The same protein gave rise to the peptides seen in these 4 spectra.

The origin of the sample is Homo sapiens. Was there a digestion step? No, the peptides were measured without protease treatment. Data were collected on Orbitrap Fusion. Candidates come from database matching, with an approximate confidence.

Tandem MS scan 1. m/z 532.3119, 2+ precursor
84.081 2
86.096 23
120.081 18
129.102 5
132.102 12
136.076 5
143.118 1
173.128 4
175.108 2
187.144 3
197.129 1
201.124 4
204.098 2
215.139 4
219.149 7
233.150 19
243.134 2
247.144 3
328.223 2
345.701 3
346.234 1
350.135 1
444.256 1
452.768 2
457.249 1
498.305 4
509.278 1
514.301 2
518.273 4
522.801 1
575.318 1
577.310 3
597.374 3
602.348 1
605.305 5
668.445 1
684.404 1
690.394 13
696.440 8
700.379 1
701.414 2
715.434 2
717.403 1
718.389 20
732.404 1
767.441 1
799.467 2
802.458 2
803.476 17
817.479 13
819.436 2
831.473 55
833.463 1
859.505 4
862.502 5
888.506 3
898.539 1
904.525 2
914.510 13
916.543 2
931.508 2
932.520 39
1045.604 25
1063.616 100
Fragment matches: 132.102 (y1) | 233.150 (y2) | 346.234 (y3) | 817.479 (y7) | 916.543 (y8) | 247.144 (b2) | 518.273 (b4) | 605.305 (b5) | 718.389 (b6) | 831.473 (b7) | 932.520 (b8) | 215.139 (y2-H2O) | 328.223 (y3-H2O) | 799.467 (y7-H2O) | 898.539 (y8-H2O) | 700.379 (b6-H2O) | 914.510 (b8-H2O) | 219.149 (a2) | 577.310 (a5) | 690.394 (a6) | 803.476 (a7) | 904.525 (a8) | 1063.616 (precursor) | 173.128 (SL-CO internal) | 201.124 (SL internal) | 86.096 (L/I immonium) | 120.081 (F immonium)
Suggested sequence: FVDRSLLTL
Certainty: 0.99
Other possibilities: none

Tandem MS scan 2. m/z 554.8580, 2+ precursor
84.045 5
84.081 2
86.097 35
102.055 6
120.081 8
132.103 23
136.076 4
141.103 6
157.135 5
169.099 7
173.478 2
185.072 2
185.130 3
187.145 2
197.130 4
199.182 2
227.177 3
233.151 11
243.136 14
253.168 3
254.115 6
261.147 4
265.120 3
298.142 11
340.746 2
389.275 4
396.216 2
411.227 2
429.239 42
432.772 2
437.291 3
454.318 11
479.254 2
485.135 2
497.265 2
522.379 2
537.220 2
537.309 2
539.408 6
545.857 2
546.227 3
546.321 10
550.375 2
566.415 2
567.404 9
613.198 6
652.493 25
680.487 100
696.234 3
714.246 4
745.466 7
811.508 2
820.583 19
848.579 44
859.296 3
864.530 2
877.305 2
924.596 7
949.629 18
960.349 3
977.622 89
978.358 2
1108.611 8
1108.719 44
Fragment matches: 132.103 (y1) | 261.147 (y2) | 429.239 (y4) | 811.508 (y7) | 924.596 (y8) | 185.130 (b2) | 454.318 (b4) | 567.404 (b5) | 680.487 (b6) | 340.746 (b6++) | 389.275 (b7++) | 848.579 (b8) | 977.622 (b9) | 243.136 (y2-H2O) | 411.227 (y4-H2O) | 437.291 (b4-NH3) | 550.375 (b5-NH3) | 157.135 (a2) | 539.408 (a5) | 652.493 (a6) | 820.583 (a8) | 949.629 (a9) | 545.857 (precursor-H2O++) | 1108.719 (precursor) | 141.103 (PA-CO internal) | 169.099 (PA internal) | 199.182 (LL-CO internal) | 227.177 (LL internal) | 298.142 (PAE internal) | 84.045 (E-H2O immonium) | 86.097 (L/I immonium) | 102.055 (E immonium)
Suggested sequence: ALLRLLPAEL
Certainty: 0.99
Other possibilities: none

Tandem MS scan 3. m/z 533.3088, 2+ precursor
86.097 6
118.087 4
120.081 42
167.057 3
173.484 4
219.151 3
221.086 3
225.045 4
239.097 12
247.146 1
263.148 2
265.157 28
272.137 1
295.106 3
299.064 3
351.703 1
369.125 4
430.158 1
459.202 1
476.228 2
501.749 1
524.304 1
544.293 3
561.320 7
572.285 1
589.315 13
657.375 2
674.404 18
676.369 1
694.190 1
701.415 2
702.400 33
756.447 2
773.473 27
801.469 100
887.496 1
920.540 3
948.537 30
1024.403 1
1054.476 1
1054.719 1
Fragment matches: 118.087 (y1) | 265.157 (y2) | 272.137 (b2) | 476.228 (b4) | 589.315 (b5) | 702.400 (b6) | 351.703 (b6++) | 801.469 (b7) | 948.537 (b8) | 247.146 (y2-H2O) | 459.202 (b4-NH3) | 572.285 (b5-NH3) | 561.320 (a5) | 674.404 (a6) | 773.473 (a7) | 920.540 (a8) | 524.304 (precursor-H2O++) | 86.097 (L/I immonium) | 120.081 (F immonium)
Suggested sequence: RDFGLLVFV
Certainty: 0.99
Other possibilities: none

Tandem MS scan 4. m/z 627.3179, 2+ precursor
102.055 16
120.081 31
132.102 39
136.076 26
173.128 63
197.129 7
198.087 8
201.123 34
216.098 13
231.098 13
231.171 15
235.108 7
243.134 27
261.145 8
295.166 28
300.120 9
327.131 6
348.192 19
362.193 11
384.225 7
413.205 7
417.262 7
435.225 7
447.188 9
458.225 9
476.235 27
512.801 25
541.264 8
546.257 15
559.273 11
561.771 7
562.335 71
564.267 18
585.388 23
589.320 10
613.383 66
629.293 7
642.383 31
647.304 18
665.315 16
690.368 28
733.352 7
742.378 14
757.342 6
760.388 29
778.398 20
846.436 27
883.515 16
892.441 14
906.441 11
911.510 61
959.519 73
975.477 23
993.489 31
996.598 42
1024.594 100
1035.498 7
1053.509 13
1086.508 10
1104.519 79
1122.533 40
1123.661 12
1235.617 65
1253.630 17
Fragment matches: 132.102 (y1) | 261.145 (y2) | 362.193 (y3) | 476.235 (y4) | 589.320 (y5) | 690.368 (y6) | 906.441 (y8) | 1053.509 (y9) | 201.123 (b2) | 348.192 (b3) | 435.225 (b4) | 564.267 (b5) | 665.315 (b6) | 778.398 (b7) | 892.441 (b8) | 993.489 (b9) | 1122.533 (b10) | 243.134 (y2-H2O) | 458.225 (y4-H2O) | 1035.498 (y9-H2O) | 546.257 (b5-H2O) | 647.304 (b6-H2O) | 760.388 (b7-H2O) | 975.477 (b9-H2O) | 1104.519 (b10-H2O) | 173.128 (a2) | 1253.630 (precursor) | 198.087 (NT-H2O internal) | 216.098 (NT internal) | 231.098 (ET internal) | 235.108 (FS internal) | 102.055 (E immonium) | 120.081 (F immonium)
Suggested sequence: SLFSETINTEL
Certainty: 0.99
Other possibilities: none

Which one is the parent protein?
DNA-dependent protein kinase catalytic subunit (PRKDC, P78527).